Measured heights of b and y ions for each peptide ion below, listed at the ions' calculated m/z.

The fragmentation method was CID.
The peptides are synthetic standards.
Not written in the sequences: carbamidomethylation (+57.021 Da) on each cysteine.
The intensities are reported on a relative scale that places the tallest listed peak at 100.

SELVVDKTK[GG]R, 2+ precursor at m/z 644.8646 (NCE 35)
- 217.0819;26 b2
- 330.1660;53 b3
- 381.2169;5 y5^2+
- 417.2568;10 y2
- 429.2344;33 b4
- 430.7511;16 y6^2+
- 480.2853;33 y7^2+
- 518.3045;40 y3
- 528.3028;16 b5
- 536.8273;96 y8^2+
- 601.3486;6 y9^2+
- 761.4265;76 y5
- 771.4247;3 b7
- 860.4948;100 y6
- 872.4724;3 b8
- 959.5632;24 y7
- 1072.6473;6 y8
- 1114.6102;5 b9

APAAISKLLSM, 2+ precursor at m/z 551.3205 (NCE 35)
- 169.0972;7 b2
- 237.0903;41 y2
- 240.1343;22 b3
- 311.1714;31 b4
- 350.1744;4 y3
- 376.7369;1 b8^2+
- 396.2384;26 y7^2+
- 424.2554;46 b5
- 433.2789;5 b9^2+
- 463.2585;14 y4
- 467.2755;10 y9^2+
- 476.7949;8 b10^2+
- 511.2875;10 b6
- 515.8019;49 y10^2+
- 591.3535;21 y5
- 639.3824;8 b7
- 678.3855;100 y6
- 752.4665;19 b8
- 791.4695;63 y7
- 862.5067;32 y8
- 865.5505;100 b9
- 933.5438;33 y9
- 952.5826;22 b10

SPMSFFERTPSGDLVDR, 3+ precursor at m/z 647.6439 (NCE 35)
- 316.1326;3 b3
- 389.2143;2 y3
- 403.1646;6 b4
- 429.7194;19 y8^2+
- 480.2433;2 y9^2+
- 491.7262;7 b8^2+
- 502.2984;8 y4
- 542.2501;20 b9^2+
- 550.2330;5 b5
- 558.2938;17 y10^2+
- 590.7764;1 b10^2+
- 617.3253;2 y5
- 622.8151;22 y11^2+
- 634.2924;4 b11^2+
- 662.8032;1 b12^2+
- 674.3468;6 y6
- 696.3493;71 y12^2+
- 697.3014;11 b6
- 720.3167;5 b13^2+
- 761.3788;11 y7
- 769.8835;65 y13^2+
- 776.8586;2 b14^2+
- 813.3995;100 y14^2+
- 826.3440;3 b7
- 858.4316;26 y8
- 878.9198;68 y15^2+
- 883.9064;6 b16^2+
- 927.4462;2 y16^2+
- 959.4792;3 y9
- 982.4451;1 b8
- 1083.4928;8 b9

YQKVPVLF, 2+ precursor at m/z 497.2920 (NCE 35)
- 166.0863;41 y1
- 279.1703;34 y2
- 292.1292;33 b2
- 358.2105;3 b6^2+
- 378.2387;2 y3
- 414.7525;100 b7^2+
- 415.7604;3 y7^2+
- 420.2242;8 b3
- 475.2915;42 y4
- 519.2925;27 b4
- 574.3599;10 y5
- 616.3453;2 b5
- 702.4549;72 y6
- 715.4138;44 b6
- 828.4978;70 b7
- 830.5134;4 y7

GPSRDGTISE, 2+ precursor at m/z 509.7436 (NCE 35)
- 148.0604;3 y1
- 235.0925;48 y2
- 348.1765;4 y3
- 392.7010;4 b8^2+
- 398.2146;5 b4
- 436.2170;20 b9^2+
- 449.2242;1 y4
- 481.2329;3 y9^2+
- 570.2631;3 b6
- 621.2726;1 y6
- 671.3107;12 b7
- 777.3737;2 y7
- 784.3948;100 b8
- 864.4058;4 y8
- 871.4268;18 b9

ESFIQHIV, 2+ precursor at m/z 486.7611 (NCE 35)
- 217.0819;25 b2
- 231.1703;2 y2
- 248.6475;2 y4^2+
- 364.1503;19 b3
- 368.2292;13 y3
- 378.7238;18 y6^2+
- 422.2398;6 y7^2+
- 428.2216;73 b7^2+
- 477.2344;100 b4
- 496.2878;10 y4
- 605.2930;8 b5
- 609.3719;16 y5
- 742.3519;5 b6
- 756.4403;52 y6
- 855.4359;14 b7